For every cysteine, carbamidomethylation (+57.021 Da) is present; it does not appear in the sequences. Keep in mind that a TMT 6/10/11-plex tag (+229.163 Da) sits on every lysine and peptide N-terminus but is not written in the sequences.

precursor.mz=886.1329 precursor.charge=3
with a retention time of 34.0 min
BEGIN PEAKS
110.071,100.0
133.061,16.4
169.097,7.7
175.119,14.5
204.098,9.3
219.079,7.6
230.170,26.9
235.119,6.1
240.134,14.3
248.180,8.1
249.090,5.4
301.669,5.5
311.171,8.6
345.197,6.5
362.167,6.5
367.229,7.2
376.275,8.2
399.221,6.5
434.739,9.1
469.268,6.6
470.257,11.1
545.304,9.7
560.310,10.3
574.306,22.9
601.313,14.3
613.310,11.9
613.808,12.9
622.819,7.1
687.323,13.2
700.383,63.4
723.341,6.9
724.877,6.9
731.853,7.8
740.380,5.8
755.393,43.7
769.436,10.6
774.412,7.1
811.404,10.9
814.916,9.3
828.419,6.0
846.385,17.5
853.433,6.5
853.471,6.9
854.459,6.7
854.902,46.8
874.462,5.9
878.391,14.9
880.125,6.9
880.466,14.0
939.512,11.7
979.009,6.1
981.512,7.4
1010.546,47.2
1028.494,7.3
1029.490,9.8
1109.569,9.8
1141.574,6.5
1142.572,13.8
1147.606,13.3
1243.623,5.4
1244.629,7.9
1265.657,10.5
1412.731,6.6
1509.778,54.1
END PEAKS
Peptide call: DAGGAVPAAAHPFGVQAVHEALGER (0.99)
Elemental formula: C114[13C]4H183N34[15N]O35 | Calculated monoisotopic mass: 2655.3720 Da | Explained intensity: 61% | Cleavages seen: 14 of 24
Fragment assignments: imm H at 110.071, int(PA) at 169.097, y1+ at 175.119, intact tag at 230.170, int(HP) at 235.119, int(PAA) at 240.134, int(PAAA) at 311.171, b1+ at 345.197, y5+ at 545.304, b11++ at 574.306, b5+ at 601.313, b6+ at 700.383, b14++ at 724.877, y14++ at 755.393, b15++ at 774.412, y7+ at 811.404, y15-H2O++ at 814.916, precursor-H2O+++ at 880.125, precursor-H2O+++ isotope at 880.466, b9+ at 939.512, y19++ at 979.009, y9+ at 981.512, b10+ at 1010.546, y10+ at 1109.569, b11+ at 1147.606, y12+ at 1265.657, y13+ at 1412.731, y14+ at 1509.778

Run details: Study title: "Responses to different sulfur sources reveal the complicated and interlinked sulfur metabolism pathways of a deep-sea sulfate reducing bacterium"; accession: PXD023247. The sample material stems from Oceanidesulfovibrio marinus. Proteins were proteolysed with trypsin. Acquisition: HCD on Q Exactive Plus.